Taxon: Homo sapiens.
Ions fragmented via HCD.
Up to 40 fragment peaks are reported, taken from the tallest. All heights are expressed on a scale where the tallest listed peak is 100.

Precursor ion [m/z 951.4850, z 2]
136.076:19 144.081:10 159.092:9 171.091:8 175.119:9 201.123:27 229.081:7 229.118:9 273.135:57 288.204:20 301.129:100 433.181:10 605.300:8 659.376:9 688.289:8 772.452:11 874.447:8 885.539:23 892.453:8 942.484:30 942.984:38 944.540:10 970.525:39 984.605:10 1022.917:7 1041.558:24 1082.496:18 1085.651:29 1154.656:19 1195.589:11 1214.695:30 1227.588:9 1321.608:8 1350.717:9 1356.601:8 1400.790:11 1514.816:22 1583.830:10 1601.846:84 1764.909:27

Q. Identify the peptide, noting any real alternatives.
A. HYSNWETVLILEELR
Probability correct: 0.90
Other possibilities: -

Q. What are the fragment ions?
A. 136.076 is imm. Y; 159.092 is imm. W; 175.119 is y1; 201.123 is internal TV; 273.135 is a2; 288.204 is y2; 301.129 is b2; 659.376 is y5; 688.289 is b5; 772.452 is y6; 874.447 is y14-17^2; 885.539 is y7; 942.484 is precursor-18^2; 942.984 is precursor-17^2; 984.605 is y8; 1085.651 is y9; 1214.695 is y10; 1400.790 is y11; 1514.816 is y12; 1583.830 is y13-18; 1601.846 is y13; 1764.909 is y14

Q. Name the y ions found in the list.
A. y1, y2, y5, y6, y7, y8, y9, y10, y11, y12, y13 and y14.

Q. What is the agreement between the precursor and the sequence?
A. Calc. m/z 951.4914, error -6.8 ppm.

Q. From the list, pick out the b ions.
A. b2 and b5.